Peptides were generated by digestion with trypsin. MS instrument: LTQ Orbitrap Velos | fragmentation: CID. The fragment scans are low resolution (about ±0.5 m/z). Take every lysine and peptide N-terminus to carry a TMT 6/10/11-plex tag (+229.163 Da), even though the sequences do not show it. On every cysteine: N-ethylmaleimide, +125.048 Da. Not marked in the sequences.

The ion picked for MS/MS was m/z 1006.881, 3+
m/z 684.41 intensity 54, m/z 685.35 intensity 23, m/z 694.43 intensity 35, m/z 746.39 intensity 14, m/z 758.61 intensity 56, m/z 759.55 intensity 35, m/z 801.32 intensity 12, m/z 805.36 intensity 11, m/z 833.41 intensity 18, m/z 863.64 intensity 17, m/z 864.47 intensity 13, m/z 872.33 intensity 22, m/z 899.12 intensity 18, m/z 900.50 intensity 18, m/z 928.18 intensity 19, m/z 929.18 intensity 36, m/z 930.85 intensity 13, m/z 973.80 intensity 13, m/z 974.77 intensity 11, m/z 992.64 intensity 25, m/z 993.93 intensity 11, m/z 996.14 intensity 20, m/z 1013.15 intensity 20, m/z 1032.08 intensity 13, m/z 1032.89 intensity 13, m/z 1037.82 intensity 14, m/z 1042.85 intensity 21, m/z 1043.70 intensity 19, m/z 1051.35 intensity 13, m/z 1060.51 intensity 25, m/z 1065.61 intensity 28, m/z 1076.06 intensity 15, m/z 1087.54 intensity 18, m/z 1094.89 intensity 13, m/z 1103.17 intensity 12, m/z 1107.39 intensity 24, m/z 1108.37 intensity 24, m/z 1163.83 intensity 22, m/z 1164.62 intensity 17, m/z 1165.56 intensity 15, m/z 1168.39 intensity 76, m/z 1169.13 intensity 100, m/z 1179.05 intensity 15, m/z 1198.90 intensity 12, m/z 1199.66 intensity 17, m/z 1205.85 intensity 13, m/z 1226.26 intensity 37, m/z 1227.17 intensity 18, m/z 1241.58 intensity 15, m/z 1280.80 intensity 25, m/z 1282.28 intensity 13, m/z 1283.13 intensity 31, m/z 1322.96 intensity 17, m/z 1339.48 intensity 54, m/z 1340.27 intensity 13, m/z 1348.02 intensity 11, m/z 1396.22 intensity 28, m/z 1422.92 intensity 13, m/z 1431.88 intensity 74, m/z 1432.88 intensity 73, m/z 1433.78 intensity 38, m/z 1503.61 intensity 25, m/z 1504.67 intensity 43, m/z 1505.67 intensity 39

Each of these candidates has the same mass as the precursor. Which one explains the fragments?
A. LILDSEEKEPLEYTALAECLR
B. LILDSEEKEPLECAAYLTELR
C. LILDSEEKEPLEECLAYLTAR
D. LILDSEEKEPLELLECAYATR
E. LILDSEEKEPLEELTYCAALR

Pick C, LILDSEEKEPLEECLAYLTAR.

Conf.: 0.99
Marked peaks:
m/z 694.43: y6+
m/z 1503.61: y12+
m/z 1060.51: y15++ +EKE
m/z 1168.39: y17++ +SE
m/z 1282.28: y19++ +LD
m/z 684.41: b4+
m/z 900.50: b6+ +SE
m/z 758.61: b9++ +EKE
m/z 863.64: b11++ +PL
m/z 928.18: b12++ +E
m/z 992.64: b13++ +E
m/z 1198.90: b16++ +CLA
m/z 1422.92: b20++
m/z 685.35: b4+ M+1